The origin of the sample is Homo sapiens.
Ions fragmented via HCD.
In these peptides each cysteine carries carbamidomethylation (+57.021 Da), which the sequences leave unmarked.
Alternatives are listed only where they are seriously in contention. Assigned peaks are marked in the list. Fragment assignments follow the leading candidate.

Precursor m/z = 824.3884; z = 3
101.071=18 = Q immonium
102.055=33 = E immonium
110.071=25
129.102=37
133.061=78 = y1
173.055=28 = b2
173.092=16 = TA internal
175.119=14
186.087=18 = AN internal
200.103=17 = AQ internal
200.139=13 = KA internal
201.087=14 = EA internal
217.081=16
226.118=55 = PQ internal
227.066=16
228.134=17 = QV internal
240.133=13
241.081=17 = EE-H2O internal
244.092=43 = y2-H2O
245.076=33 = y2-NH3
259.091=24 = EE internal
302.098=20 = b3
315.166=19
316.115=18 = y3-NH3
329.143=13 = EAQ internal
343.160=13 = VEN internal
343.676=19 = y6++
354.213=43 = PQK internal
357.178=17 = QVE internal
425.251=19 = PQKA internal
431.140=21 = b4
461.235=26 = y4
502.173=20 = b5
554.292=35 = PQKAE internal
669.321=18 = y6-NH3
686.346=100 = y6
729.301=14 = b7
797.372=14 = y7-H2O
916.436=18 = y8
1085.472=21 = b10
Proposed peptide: GDEEAQVENLITANATEPQKAEN (prob. 90%)
Mods: none; Elemental formula: C101H163N29O43; Calculated monoisotopic mass: 2470.1460 Da; Precursor error: -1.0 ppm; Bond coverage: 10 of 22; From protein: FXYD domain-containing ion transport regulator 6 (FXYD6, Q9H0Q3); Protein's organism: Homo sapiens; Observed mass: 2470.143 Da; Order not shown by the fragments: G1-D2, Q6-V7, E8-L10, I11-A15, T16-E17, P18-Q19, K20-E22